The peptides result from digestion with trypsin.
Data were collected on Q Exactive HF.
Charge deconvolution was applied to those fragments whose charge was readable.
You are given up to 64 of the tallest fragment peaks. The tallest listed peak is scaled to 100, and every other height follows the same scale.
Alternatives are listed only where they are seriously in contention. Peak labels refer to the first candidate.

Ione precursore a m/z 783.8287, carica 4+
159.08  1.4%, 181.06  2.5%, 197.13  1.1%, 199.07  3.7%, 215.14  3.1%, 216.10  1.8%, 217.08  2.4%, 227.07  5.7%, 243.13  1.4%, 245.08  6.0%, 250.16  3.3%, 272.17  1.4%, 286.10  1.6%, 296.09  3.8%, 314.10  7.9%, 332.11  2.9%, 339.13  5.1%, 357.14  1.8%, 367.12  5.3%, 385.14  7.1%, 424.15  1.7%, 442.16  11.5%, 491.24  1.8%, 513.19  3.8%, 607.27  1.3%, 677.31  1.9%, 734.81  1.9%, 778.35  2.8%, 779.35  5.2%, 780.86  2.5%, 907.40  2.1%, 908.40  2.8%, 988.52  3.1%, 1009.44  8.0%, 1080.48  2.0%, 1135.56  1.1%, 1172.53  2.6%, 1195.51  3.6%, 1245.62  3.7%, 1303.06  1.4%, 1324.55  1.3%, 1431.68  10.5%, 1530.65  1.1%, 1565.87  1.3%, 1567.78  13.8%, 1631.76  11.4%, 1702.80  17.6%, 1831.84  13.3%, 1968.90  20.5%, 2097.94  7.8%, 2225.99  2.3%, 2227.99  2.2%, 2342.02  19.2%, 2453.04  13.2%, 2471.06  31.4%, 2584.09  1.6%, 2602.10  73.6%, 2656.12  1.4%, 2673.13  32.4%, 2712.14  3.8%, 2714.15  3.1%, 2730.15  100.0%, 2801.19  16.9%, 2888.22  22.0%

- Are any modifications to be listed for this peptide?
  No modifications to list.

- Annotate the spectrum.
  272.17 -> y2 | 250.16 -> y4^2 | 988.52 -> y9 | 1245.62 -> y11 | 1431.68 -> y13 | 780.86 -> y14^2 | 1631.76 -> y15 | 1702.80 -> y16 | 1831.84 -> y17 | 1968.90 -> y18 | 2097.94 -> y19 | 2342.02 -> y21 | 2471.06 -> y22 | 2602.10 -> y23 | 2673.13 -> y24 | 2730.15 -> y25 | 2801.19 -> y26 | 2888.22 -> y27 | 245.08 -> b2 | 332.11 -> b3 | 2453.04 -> y22-18 | 2584.09 -> y23-18 | 2656.12 -> y24-17 | 2712.14 -> y25-18 | 227.07 -> b2-18 | 314.10 -> b3-18 | 385.14 -> b4-18 | 442.16 -> b5-18 | 513.19 -> b6-18 | 217.08 -> a2 | 159.08 -> internal SA | 216.10 -> internal SAG

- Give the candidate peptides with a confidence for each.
  1) EDSAGAMEDEEHEAAEGEQESATTEARPR (confident, 99%)

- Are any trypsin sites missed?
  Missed sites: 0.

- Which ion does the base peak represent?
  The signal at m/z 2730.15 is annotated y25: the last 25 residues (GAMEDEEHEAAEGEQESATTEARPR), charge 1+.

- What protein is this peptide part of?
  DnaJ homolog subfamily C member 1 (Dnajc1, Q61712), residues 413 to 441.

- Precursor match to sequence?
  Referenced to the computed m/z of 783.8287, the error is 0.0 ppm.